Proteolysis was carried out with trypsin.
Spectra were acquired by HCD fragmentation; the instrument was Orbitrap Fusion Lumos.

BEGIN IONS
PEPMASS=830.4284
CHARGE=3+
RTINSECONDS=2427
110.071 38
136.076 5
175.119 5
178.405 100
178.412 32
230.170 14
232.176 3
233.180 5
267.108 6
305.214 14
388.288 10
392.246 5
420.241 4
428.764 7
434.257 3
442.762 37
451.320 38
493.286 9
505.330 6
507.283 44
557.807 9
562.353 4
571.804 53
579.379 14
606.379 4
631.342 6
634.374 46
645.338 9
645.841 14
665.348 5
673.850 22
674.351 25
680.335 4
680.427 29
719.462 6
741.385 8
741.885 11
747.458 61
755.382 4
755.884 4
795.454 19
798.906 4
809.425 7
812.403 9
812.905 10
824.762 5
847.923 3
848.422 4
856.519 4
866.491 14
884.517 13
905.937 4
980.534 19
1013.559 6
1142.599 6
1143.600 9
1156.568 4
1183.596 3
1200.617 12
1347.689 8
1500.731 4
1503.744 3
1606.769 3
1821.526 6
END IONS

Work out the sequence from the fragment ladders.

The precursor ion at m/z 830.4284 carries charge 3+, so its neutral mass is 2488.263 Da.

From the C-terminus, the y series, with water plus one proton (19.018) as its origin:
y1 451.320: +432.302 = K(+304.21)
y2 579.379: +128.059 = Q
y3 680.427: +101.048 = T
y4 795.454: +115.027 = D
y5 866.491: +71.037 = A
y6 980.534: +114.043 = N
y7 1143.600: +163.066 = Y
y8 1200.617: +57.017 = G
y9 1347.689: +147.072 = F
From the final y ion to the full peptide (MH+): 1141.58 = a gap, not read here

The b ions, taken from the N-terminus, build up from a proton (1.007):
b1 392.246: +391.239 = S with the terminal +304.21
b2 505.330: +113.084 = L/I
b3 634.374: +129.044 = E
b4 747.458: +113.084 = L/I
b5 884.517: +137.059 = H
b6 1013.559: +129.042 = E
b7 1142.599: +129.040 = E

matched_peptide = [+304.2071]-SLELHEEFGYNADTQK[+304.2071]; calculated_mass = 2488.273 Da. The masses do not tell L from I, so that choice is not read from the ladders.

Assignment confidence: high, 99%
Annotation:
b(4) 747.458
b(7)^2 571.804
b(3) 634.374
b(6)^2 507.283
Imm-H 110.071
y(1) 451.320
b(5)^2 442.762
y(3) 680.427
y(9)^2 674.351
b(9)^2 673.850
y(4) 795.454
y(6) 980.534
y(2) 579.379
tag ion 305.214
y(5) 866.491
b(8)^2 M+1 645.841
b(5) 884.517
y(8) 1200.617
b(11)^2 M+1 812.905
y(7) 1143.600
b(8)^2 645.338
b(11)^2 812.403
y(9) 1347.689
a(4) 719.462
b(7) 1142.599
b(2) 505.330
int HE 267.108
b(6) 1013.559
y(9)-H2O^2 665.348
Imm-Y 136.076
p-NH3^3 824.762
b(1) 392.246
b(12)^2 M+1 848.422
y(2)-NH3 562.353
b(10)^2 M+1 755.884
a(3) 606.379
a(5) 856.519
b(10)^2 755.382
b(11)-NH3 1606.769
b(12)^2 847.923
y(8)-NH3 1183.596